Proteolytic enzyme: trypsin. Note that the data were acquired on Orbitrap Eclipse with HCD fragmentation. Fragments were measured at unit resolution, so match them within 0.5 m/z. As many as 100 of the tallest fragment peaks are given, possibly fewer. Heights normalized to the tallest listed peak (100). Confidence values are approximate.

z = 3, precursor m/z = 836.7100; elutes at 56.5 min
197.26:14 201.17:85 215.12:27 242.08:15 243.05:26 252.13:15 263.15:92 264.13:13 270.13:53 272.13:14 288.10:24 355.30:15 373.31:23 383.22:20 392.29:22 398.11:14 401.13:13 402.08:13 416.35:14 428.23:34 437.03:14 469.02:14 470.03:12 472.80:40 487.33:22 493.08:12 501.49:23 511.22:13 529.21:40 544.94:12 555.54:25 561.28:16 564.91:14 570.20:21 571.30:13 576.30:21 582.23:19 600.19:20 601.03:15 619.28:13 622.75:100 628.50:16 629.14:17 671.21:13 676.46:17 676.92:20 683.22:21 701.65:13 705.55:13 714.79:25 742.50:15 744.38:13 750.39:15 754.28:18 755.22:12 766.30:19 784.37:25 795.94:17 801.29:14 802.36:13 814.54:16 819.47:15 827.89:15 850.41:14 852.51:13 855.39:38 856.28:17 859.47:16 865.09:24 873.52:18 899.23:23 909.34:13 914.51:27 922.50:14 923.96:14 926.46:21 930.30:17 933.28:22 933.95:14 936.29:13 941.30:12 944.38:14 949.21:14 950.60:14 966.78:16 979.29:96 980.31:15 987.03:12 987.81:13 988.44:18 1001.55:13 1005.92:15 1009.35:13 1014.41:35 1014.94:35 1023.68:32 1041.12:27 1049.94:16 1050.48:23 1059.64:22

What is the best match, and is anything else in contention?
  ISSIQATTAAGSGHPTSC[+57.0215]C[+57.0215]SAAEIM (prob. 0.99)

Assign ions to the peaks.
201.17 [b2]; 263.15 [y2]; 270.13 [b3-H2O]; 288.10 [b3]; 383.22 [b4-H2O]; 392.29 [y3]; 401.13 [b4]; 472.80 [b10++]; 511.22 [b5-H2O]; 529.21 [b5]; 544.94 [b12++]; 600.19 [b6]; 754.28 [y14++]; 784.37 [b17++ or b8-H2O]; 855.39 [b18-H2O++ or b9-H2O]; 873.52 [b9]; 926.46 [b10-H2O]; 941.30 [y8]; 944.38 [b10 or b19++]; 1001.55 [b11]; 1014.41 [b21-H2O++]; 1023.68 [b21++]